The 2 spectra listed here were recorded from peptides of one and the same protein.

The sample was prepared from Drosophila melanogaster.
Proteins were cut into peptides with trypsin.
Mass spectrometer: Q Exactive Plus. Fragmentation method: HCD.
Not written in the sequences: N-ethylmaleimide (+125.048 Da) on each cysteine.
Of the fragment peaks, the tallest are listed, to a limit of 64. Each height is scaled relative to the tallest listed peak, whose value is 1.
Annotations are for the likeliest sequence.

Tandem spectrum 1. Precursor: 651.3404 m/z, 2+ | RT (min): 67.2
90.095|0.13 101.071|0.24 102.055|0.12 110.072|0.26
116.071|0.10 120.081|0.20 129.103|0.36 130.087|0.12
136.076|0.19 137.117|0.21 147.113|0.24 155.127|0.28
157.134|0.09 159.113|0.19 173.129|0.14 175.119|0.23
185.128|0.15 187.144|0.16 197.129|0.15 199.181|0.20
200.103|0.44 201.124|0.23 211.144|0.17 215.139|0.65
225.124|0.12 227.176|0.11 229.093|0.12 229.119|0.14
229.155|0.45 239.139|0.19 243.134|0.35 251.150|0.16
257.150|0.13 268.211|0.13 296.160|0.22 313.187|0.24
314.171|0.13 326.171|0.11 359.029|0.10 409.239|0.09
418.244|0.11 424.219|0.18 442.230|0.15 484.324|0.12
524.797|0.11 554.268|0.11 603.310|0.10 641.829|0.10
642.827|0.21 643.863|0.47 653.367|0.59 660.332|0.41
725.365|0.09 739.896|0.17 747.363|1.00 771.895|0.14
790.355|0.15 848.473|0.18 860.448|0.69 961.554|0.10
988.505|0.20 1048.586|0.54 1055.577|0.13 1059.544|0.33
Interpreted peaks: 175.119 [y1 +R], 603.310 [y5], 660.332 [y6 +G], 747.363 [y7 +S], 860.448 [y8 +L], 988.505 [y9 +Q], 1059.544 [y10 +A], 243.134 [b2 +EI], 314.171 [b3 +A], 442.230 [b4 +Q], 225.124 [b2-H2O], 296.160 [b3-H2O], 424.219 [b4-H2O], 102.055 [a1], 215.139 [a2], 642.827 [p-NH3++], 313.187 [internal-IAQ], 101.071 [imm Q]
Assignment: EIAQLSGGELQ(+0.98)R
Probability: 0.95

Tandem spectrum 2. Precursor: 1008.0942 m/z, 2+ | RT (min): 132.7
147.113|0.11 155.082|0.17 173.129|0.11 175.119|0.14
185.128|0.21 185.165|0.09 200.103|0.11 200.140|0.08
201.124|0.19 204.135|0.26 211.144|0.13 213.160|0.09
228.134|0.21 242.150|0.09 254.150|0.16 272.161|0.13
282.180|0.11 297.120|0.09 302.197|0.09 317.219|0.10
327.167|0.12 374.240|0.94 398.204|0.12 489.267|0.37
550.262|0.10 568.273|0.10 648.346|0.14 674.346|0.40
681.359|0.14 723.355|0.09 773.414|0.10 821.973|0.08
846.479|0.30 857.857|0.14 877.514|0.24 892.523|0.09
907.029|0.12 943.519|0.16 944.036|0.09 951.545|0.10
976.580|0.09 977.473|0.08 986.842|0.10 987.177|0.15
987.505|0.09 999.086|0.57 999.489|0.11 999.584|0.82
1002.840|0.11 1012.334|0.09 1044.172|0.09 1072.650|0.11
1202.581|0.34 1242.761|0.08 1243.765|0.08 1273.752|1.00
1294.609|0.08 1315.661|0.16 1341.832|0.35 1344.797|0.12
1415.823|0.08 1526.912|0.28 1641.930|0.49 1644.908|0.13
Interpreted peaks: 147.113 [y1 +K], 204.135 [y2 +G], 317.219 [y3 +I], 374.240 [y4 +G], 489.267 [y5 +N(+0.98)], 674.346 [y7 +GQ], 773.414 [y8 +V], 943.519 [y10 +GL], 846.479 [y17++], 951.545 [y19++ +PI], 211.144 [b2 +LP], 1072.650 [b10], 1242.761 [b12 +GL], 1341.832 [b13 +V], 1526.912 [b15 +GQ], 1641.930 [b16 +N(+0.98)], 999.086 [p-H2O++], 999.584 [p-NH3++], 155.082 [internal-PG], 185.165 [internal-VL-CO], 213.160 [internal-VL], 228.134 [internal-GIG], 1243.765 [b12 isotope]
Assignment: LPIPRPGEVLGLVGQN(+0.98)GIGK
Probability: 0.90

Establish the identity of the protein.
Protein Pixie (pix, Q9VSS1).

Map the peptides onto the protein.
LPIPRPGEVLGLVGQNGIGK (105-124), EIAQLSGGELQR (221-232).

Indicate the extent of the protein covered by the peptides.
5% (32 of 611 residues).